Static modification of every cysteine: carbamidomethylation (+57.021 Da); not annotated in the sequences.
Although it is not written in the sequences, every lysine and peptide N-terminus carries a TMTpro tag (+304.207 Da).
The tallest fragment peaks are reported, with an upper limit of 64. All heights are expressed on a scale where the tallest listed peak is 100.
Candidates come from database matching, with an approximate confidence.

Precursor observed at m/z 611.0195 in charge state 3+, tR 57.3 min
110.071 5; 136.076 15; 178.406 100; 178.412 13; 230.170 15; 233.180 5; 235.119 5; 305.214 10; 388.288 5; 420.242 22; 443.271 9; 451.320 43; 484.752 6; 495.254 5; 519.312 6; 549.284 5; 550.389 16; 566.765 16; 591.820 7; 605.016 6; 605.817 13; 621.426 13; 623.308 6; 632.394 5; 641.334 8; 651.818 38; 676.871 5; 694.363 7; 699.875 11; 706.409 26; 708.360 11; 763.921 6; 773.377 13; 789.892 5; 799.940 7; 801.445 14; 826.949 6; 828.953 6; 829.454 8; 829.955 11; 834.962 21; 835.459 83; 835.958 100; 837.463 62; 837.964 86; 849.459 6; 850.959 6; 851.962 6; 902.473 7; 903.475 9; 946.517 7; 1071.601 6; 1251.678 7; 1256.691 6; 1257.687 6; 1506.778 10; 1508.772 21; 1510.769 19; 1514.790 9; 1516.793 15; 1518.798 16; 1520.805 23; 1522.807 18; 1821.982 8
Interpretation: none found

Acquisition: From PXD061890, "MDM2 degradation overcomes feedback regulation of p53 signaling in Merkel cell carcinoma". This sample is of Homo sapiens origin. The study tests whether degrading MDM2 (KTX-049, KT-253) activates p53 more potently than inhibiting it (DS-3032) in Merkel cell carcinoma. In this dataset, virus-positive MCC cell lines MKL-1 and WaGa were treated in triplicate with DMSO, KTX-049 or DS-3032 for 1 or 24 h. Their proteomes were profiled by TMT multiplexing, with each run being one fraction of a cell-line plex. Proteolysis: trypsin. Spectra were recorded on Orbitrap Fusion Lumos using HCD fragmentation.